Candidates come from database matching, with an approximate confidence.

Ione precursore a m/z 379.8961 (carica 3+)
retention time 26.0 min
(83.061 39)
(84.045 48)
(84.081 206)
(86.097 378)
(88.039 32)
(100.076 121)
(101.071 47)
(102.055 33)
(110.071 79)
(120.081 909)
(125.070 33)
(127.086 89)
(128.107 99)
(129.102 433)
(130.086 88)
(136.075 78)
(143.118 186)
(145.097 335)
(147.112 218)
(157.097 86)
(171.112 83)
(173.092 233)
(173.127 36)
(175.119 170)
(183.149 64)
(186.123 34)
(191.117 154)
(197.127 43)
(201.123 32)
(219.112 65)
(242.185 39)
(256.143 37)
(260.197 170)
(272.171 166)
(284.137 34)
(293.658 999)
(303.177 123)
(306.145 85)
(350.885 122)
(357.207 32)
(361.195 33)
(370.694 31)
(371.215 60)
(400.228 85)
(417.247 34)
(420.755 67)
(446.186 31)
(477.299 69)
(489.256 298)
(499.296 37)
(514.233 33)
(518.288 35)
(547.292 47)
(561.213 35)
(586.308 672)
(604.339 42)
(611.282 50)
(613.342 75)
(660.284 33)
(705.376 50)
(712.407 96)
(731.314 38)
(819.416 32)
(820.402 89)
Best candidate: SPLKVNVQPR
ID confidence: 90%
Calculated mass: 1136.6666 Da | Cleavages seen: 9 of 9 | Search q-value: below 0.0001 | Measured neutral mass: 1136.666 Da | Residues whose order the peaks leave open: none
Peak identities: {"175.119": "y1", "272.171": "y2", "400.228": "y3", "499.296": "y4", "613.342": "y5", "712.407": "y6", "420.755": "y7^2", "477.299": "y8^2", "350.885": "y9^3", "157.097": "a2", "84.045": "immonium Q-17", "84.081": "immonium K-17", "86.097": "immonium L/I", "101.071": "immonium Q"}

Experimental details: The material is from Nasonia vitripennis. Peptides were produced with trypsin as the protease. Instrument: Q Exactive HF.